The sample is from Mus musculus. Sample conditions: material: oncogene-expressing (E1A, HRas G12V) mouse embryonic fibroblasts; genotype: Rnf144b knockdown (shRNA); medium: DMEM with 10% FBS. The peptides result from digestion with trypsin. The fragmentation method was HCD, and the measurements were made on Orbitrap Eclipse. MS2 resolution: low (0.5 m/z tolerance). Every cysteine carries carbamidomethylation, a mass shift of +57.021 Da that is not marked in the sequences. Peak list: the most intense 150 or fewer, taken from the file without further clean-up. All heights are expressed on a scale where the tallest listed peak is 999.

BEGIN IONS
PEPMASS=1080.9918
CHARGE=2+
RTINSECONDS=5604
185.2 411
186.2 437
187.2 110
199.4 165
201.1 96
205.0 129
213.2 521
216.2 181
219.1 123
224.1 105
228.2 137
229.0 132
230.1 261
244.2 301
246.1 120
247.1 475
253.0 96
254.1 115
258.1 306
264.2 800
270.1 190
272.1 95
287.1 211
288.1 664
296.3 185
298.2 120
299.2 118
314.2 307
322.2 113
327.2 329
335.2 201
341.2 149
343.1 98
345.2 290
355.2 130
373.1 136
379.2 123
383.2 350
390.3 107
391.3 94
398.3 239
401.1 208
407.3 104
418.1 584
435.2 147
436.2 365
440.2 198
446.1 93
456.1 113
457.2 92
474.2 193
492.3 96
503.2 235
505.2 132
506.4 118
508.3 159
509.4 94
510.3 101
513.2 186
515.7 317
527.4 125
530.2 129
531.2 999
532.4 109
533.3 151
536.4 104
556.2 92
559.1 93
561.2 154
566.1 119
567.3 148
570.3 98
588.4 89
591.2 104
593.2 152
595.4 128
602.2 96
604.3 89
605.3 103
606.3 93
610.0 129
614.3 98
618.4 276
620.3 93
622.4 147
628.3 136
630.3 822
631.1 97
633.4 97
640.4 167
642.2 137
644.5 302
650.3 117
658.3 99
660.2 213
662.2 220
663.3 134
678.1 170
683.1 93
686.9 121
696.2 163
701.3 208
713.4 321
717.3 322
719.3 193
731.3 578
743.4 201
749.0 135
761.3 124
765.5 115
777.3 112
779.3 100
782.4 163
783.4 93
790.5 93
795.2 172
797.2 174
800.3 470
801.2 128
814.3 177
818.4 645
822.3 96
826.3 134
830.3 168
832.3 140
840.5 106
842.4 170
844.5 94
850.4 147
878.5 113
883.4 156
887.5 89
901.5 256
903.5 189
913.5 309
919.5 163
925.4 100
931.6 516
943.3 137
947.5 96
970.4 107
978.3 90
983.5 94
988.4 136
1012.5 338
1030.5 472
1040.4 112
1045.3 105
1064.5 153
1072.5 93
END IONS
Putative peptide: LVTSPCCIVTSTYGWTANM, confident
Modifications: only the fixed ones
Molecular formula: C93H145N23O30S3
Cleavages seen: 11 of 18
Organism: Mus musculus
Order not shown by the fragments: L1-V2, S4-C6, V9-T10, S11-T12, Y13-G14, N18-M19
Fragment assignments: 264.2 y2+, 335.2 y3+, 436.2 y4+, 622.4 y5+, 842.4 y7+, 1030.5 y9+, 213.2 b2+, 314.2 b3+, 658.3 b6+, 818.4 b7+, 931.6 b8+, 604.3 y5-H2O+, 605.3 y5-NH3+, 296.3 b3-H2O+, 383.2 b4-H2O+, 640.4 b6-H2O+, 800.3 b7-H2O+, 913.5 b8-H2O+, 1012.5 b9-H2O+, 185.2 a2+, 630.3 a6+, 903.5 a8+, 801.2 b7-H2O+ isotope